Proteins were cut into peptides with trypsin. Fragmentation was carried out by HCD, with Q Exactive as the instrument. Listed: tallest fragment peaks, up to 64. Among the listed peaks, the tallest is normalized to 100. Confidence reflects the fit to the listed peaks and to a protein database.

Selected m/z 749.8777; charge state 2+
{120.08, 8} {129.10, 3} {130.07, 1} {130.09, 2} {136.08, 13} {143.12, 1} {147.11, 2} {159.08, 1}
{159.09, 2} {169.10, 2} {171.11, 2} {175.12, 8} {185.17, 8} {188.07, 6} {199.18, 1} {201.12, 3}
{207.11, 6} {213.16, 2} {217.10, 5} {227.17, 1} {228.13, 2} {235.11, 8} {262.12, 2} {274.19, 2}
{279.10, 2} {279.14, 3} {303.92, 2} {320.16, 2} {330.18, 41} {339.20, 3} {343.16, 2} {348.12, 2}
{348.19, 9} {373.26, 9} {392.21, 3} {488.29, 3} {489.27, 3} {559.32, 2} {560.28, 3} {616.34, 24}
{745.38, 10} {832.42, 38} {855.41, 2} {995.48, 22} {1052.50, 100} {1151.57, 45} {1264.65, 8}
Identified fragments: y_1 +R (175.12), y_2 +V (274.19), y_3 +V (373.26), y_4 +D (488.29), y_5 +A (559.32), y_6 +G (616.34), y_7 +E (745.38), y_8 +S (832.42), y_9 +Y (995.48), y_10 +G (1052.50), y_11 +V (1151.57), y_12 +I (1264.65), b_2 +FS (235.11), b_3 +I (348.19), b_2-H2O (217.10), b_3-H2O (330.18), a_2 (207.11), int IV-CO (185.17), int SI (201.12), int IV (213.16), int VGY (320.16), int GADV (343.16), Imm-F (120.08), Imm-Y (136.08)
Ranked matches:
1. FSIVGYSEGADVVR - high, 99%
Modifications: none
Elemental formula: C67H103N17O22
Theoretical neutral mass: 1497.7464 Da
Precursor error: -3.7 ppm
Matched intensity: 88%
Bond coverage: 12 of 13
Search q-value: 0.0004
Neutral mass: 1497.741 Da